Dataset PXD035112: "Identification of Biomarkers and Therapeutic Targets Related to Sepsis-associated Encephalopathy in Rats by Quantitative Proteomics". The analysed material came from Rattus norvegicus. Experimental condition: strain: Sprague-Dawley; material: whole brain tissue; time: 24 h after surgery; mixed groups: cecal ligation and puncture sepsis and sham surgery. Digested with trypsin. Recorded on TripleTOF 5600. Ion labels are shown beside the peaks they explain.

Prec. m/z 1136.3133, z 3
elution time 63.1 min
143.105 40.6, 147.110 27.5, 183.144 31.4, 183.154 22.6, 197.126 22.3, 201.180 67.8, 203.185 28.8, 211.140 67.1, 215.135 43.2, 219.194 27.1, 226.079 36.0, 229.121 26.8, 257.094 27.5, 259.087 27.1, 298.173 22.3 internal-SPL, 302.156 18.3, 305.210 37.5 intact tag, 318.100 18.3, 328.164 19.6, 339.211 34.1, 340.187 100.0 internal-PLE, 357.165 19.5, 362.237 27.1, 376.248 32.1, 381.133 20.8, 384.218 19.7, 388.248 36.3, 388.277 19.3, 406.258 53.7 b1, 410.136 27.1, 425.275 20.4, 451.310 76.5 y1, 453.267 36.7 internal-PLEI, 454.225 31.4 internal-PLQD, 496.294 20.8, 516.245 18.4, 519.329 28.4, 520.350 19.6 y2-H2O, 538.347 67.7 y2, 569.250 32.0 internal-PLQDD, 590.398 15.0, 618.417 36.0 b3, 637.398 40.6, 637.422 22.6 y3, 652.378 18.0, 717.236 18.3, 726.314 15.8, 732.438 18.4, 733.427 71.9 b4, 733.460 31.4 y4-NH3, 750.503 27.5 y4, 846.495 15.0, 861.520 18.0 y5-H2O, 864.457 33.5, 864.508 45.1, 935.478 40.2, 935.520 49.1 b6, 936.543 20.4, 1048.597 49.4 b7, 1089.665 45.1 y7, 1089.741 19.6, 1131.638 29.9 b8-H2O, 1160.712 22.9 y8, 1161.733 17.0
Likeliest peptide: [+304.2054]-TLVDMALTSPLQDDSINQAPLEIVSK[+304.2054]
Conf.: 0.90
Precursor error: +19.2 ppm
Measured neutral mass: 3405.918 Da
Residues the ladder does not order: L2-V3, M5-A6, T8-Q18, P20-E22